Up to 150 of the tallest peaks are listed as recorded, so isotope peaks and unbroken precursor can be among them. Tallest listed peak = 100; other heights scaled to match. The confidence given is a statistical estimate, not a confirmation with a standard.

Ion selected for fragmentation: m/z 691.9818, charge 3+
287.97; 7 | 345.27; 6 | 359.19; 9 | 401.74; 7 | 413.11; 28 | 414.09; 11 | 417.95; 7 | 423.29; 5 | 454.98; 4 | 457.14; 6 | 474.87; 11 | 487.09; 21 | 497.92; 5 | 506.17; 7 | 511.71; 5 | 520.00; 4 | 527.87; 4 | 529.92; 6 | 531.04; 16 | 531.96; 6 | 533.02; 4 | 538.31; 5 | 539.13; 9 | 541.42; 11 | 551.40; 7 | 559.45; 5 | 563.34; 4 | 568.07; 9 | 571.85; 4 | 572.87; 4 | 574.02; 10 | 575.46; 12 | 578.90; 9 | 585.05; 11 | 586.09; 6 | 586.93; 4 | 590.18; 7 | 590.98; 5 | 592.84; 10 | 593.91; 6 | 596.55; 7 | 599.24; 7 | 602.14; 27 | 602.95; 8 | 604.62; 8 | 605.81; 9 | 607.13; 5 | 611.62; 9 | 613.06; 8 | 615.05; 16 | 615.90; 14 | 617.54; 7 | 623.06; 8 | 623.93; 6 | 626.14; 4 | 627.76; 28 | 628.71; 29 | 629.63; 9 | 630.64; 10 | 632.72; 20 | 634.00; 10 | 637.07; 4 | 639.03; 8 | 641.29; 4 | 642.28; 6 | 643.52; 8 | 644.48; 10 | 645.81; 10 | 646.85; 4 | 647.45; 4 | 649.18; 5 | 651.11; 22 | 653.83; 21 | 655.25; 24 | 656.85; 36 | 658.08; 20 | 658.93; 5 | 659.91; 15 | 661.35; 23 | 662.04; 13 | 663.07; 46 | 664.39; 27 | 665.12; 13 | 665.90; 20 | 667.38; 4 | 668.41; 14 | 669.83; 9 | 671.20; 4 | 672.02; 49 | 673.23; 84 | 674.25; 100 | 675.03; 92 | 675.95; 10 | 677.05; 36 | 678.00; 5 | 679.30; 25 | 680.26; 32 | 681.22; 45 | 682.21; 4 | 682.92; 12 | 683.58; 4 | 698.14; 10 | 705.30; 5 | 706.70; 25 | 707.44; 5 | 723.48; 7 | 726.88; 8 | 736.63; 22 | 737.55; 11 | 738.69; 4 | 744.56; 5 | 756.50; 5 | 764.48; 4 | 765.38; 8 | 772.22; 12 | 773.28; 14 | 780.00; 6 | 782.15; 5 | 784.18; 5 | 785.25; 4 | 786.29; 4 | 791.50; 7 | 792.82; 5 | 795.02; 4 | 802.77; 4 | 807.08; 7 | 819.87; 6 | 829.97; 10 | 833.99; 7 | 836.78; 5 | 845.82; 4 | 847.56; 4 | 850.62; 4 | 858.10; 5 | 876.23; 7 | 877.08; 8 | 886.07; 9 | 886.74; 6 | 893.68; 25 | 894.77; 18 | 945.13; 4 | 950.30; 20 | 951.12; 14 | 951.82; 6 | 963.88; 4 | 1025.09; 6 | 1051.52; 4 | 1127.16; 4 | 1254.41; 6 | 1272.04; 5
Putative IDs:
  (+42.01)-MEDLMSQFTM(+15.99)LSDQALR [85%]
  (+42.01)-MEDLM(+15.99)SQFTMLSDQALR [10%]
The peaks do not settle the modification site.
Precursor neutral mass: 2072.924 Da | Order not fixed by the main ion series: M1-L4, Q7-S12, D13-Q14, A15-R17
Fragment ions (best match): y(3)+ at 359.19 | b(4)+ at 531.04 | b(4)+ 13C at 531.96 | y(5)+ at 602.14 | y(5)+ 13C at 602.95 | y(11)++ at 663.07 | y(12)++ at 706.70 | y(13)++ at 772.22

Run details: Enzyme used for proteolysis: trypsin. Fragmentation method: CID. The fragment scans are low resolution (about ±0.5 m/z).